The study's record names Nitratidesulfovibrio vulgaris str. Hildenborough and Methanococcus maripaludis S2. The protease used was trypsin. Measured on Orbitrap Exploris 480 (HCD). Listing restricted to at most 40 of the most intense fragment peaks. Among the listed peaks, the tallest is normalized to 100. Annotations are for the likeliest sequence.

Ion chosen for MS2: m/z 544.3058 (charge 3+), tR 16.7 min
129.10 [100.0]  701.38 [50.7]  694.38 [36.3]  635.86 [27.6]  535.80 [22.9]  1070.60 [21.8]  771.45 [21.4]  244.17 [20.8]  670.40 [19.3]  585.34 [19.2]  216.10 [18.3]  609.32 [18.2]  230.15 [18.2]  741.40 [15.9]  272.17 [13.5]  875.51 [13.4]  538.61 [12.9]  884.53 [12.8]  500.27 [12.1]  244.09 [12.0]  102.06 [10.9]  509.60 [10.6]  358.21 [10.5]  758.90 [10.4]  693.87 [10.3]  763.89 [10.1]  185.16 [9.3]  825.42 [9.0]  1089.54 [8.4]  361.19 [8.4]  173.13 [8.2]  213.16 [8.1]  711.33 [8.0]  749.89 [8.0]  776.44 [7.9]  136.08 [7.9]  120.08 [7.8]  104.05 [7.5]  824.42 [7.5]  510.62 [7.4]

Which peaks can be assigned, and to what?
272.17 [y2 +PR]; 670.40 [y6]; 771.45 [y7 +T]; 884.53 [y8 +L]; 1070.60 [y10 +GE]; 535.80 [y10^2+]; 585.34 [y11^2+ +V]; 635.86 [y12^2+ +T]; 701.38 [y13^2+ +M]; 510.62 [y14^3+ +K]; 230.15 [b2 +TK]; 361.19 [b3 +M]; 102.06 [immonium E]; 104.05 [immonium M]

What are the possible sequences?
TKMTVGELTGNKVPR
Match confidence: high